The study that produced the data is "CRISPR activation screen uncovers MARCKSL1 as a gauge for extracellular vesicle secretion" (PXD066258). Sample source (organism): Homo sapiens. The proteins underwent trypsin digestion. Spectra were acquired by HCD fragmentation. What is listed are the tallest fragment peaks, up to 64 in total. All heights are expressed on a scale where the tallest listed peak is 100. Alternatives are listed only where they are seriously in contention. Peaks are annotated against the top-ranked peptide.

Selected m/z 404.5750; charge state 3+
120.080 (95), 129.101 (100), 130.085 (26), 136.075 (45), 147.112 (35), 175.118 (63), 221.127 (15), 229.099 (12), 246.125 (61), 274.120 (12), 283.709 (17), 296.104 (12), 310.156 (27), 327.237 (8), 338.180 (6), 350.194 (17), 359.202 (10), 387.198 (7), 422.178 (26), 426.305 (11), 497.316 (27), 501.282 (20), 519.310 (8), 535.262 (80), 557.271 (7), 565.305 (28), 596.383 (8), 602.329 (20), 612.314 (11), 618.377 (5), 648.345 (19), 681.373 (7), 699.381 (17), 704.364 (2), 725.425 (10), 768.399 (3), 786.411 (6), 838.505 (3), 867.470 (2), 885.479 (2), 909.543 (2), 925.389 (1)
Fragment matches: 129.101 is y(1)-H2O, 130.085 is y(1)-NH3, 147.112 is y(1), 327.237 is b(3), 350.194 is y(4) 2+, 426.305 is b(4), 501.282 is y(2), 602.329 is y(3), 681.373 is y(4)-H2O, 699.381 is y(4), 768.399 is y(5)-H2O, 786.411 is y(5), 867.470 is y(6)-H2O, 885.479 is y(6)
Top candidate: KVVVSPTK[+226.0776]K
Est. probability: 90%
Formula: C55H98N14O14S
Bond coverage: 6 of 8
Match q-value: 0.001
Organism: Homo sapiens
Observed mass: 1210.703 Da